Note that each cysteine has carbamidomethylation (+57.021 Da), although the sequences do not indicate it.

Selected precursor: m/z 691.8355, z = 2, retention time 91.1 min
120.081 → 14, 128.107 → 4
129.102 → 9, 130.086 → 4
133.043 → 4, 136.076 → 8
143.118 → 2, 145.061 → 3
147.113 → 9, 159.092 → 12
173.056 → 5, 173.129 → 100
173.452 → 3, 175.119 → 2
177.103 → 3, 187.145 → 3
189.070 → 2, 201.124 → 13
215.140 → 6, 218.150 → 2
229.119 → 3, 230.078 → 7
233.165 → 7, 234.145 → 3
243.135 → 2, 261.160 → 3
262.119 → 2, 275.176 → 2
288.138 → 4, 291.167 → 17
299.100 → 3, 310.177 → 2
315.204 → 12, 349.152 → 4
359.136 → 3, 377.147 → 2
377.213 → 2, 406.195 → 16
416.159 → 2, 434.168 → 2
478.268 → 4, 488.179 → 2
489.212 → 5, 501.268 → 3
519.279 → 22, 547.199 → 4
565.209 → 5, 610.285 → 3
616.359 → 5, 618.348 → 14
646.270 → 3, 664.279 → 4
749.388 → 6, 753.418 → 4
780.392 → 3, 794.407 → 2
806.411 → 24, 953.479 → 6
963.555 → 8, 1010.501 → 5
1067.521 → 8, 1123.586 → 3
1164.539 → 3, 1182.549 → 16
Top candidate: SIN[Deamidated]GGFGMVLDGSK
Estimated probability: 0.99
Modified residues: deamidation on N3 | Elemental formula: C59H95N15O21S | Monoisotopic mass: 1381.6548 Da | Explained intensity: 68% | Bond coverage: 12 of 13 | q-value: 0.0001 | Species: Fusobacterium nucleatum
Peaks accounted for: 120.081 imm F; 129.102 y(1)-H2O; 130.086 y(1)-NH3; 145.061 int. GS; 147.113 y(1); 173.056 int. N[Deamidated]G; 173.129 a(2); 189.070 int. GM; 201.124 b(2); 229.119 int. IN[Deamidated]; 230.078 int. N[Deamidated]GG; 234.145 y(2); 262.119 int. GGF; 288.138 int. GMV; 291.167 y(3); 377.147 int. N[Deamidated]GGF; 406.195 y(4); 501.268 y(5)-H2O; 519.279 y(5); 618.348 y(6); 749.388 y(7); 806.411 y(8); 953.479 y(9); 1010.501 y(10); 1067.521 y(11); 1164.539 y(12)-H2O; 1182.549 y(12)

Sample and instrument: The sample derives from Fusobacterium nucleatum subsp. nucleatum ATCC 23726. Recorded for this sample: strain: ATCC 23726; material: cells; genome: NZ_CP028109.1. Proteolysis was carried out with trypsin. Spectra were recorded on Orbitrap Fusion using HCD fragmentation.